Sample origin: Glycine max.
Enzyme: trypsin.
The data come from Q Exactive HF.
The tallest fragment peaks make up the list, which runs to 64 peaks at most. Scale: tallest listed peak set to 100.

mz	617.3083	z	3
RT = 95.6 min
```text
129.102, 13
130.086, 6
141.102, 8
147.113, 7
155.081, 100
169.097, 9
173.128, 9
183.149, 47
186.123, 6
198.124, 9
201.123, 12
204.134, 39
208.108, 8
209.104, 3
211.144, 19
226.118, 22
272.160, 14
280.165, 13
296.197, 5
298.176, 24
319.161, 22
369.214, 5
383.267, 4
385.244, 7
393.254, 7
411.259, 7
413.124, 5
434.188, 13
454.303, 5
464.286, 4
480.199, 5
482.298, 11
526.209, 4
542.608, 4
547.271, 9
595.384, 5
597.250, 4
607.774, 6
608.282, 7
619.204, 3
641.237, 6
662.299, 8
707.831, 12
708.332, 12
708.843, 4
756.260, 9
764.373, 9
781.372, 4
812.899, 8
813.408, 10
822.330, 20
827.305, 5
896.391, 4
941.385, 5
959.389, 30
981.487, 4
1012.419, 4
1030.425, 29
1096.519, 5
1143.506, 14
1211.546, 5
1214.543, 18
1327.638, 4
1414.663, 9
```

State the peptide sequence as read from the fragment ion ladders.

Precursor m/z = 617.3083, charge = 3+, neutral mass = 1848.903 Da.

From a start of water plus a proton (19.018), the y ions read from the C-terminal end:
y1 147.113: +128.095 = K
y2 204.134: +57.021 = G
y3 319.161: +115.027 = D
y4 434.188: +115.027 = D
y5 547.271: +113.083 = L/I
y6 662.299: +115.028 = D
y7 822.330: +160.031 = C(+57.02)
y8 959.389: +137.059 = H
y9 1030.425: +71.036 = A
y10 1143.506: +113.081 = L/I
y11 1214.543: +71.037 = A
y12 1327.638: +113.095 = L/I
y13 1414.663: +87.025 = S
From the last y ion to the intact peptide (MH+): 435.25 = residues not identified by this step

Reading the b ions from the N-terminus, with a proton (1.007) as the start:
b2 155.081: +154.074 = tentatively G + P, order unknown
b3 226.118: +71.037 = A

Across the two ladders, b 226.118 to the complement of y 1414.663: 210.14 = tentatively L/I + P, order unknown

What the steps support is {154.074}A{210.14}SLALAHC[Carbamidomethyl]DLDDGK; they leave the rest open. Read L as L or I.

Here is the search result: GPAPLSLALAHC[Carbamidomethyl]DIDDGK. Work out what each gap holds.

154.074: GP, 154.074 by calculation
210.14: PL, 210.137 by calculation
The peptide's calculated mass is 1848.904 Da.

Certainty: almost certain, 99%
Peak annotations:
| m/z | ion |
|---|---|
| 147.113 | y1 |
| 204.134 | y2 |
| 319.161 | y3 |
| 434.188 | y4 |
| 547.271 | y5 |
| 662.299 | y6 |
| 822.330 | y7 |
| 959.389 | y8 |
| 480.199 | y8++ |
| 1030.425 | y9 |
| 1143.506 | y10 |
| 1214.543 | y11 |
| 607.774 | y11++ |
| 1327.638 | y12 |
| 1414.663 | y13 |
| 707.831 | y13++ |
| 764.373 | y14++ |
| 812.899 | y15++ |
| 155.081 | b2 |
| 226.118 | b3 |
| 129.102 | y1-H2O |
| 130.086 | y1-NH3 |
| 186.123 | y2-H2O |
| 941.385 | y8-H2O |
| 1012.419 | y9-H2O |
| 208.108 | b3-H2O |
| 198.124 | a3 |
| 141.102 | PA-CO internal |
| 169.097 | PA internal |
| 173.128 | LS-CO internal |
| 183.149 | PL-CO internal |
| 201.123 | LS internal |
| 209.104 | AH internal |
| 211.144 | PL internal |
| 272.160 | SLA internal |
| 280.165 | PLS-H2O internal |
| 298.176 | PLS internal |
| 369.214 | APLS internal |
| 385.244 | LSLA internal |
| 411.259 | PLSL internal |
| 413.124 | HC[Carbamidomethyl]D internal |
| 482.298 | PLSLA internal |
| 526.209 | HC[Carbamidomethyl]DI internal |
| 595.384 | PLSLAL internal |
| 708.332 | y13++ iso1 |